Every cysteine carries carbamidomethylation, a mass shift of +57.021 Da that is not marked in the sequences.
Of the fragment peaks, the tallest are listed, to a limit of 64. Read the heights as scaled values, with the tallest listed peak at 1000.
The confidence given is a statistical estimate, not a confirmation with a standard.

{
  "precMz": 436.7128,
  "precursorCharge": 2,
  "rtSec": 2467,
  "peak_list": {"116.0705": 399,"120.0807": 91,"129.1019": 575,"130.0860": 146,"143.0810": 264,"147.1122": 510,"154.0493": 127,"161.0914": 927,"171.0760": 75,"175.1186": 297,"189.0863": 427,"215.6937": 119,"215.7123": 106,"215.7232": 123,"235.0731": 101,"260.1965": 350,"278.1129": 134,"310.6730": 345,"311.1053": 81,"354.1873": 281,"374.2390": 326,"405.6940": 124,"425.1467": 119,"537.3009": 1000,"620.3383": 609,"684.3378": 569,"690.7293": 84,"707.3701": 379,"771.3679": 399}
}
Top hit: TSM[Oxidation]YNLK
P(correct): 0.99
Alternatives: none found
Intensity explained: 74% | Backbone bonds with an ion: 6 of 6 | Observed mass: 871.411 Da
Peak labels: y4 = 537.3009, a2 = 161.0914, y5-CH4SO = 620.3383, y1-H2O = 129.1019, y5 = 684.3378, y1 = 147.1122, b2 = 189.0863, y6 = 771.3679, y6-CH4SO = 707.3701, y2 = 260.1965, y3 = 374.2390, y1-NH3 = 130.0860, int(YN) = 278.1129, int(M[Oxidation]YN) = 425.1467, int(SM[Oxidation]) = 235.0731, int(M[Oxidation]Y) = 311.1053, b2-H2O = 171.0760

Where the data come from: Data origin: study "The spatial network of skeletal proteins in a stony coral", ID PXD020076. Source organism: Stylophora pistillata. Experimental condition: material: skeleton (cleaned skeletal powder); treatment: BS3 cross-linking; extract: EDTA-soluble skeletal organic matrix. Protein cleavage by trypsin. The peptides were measured on Q Exactive HF.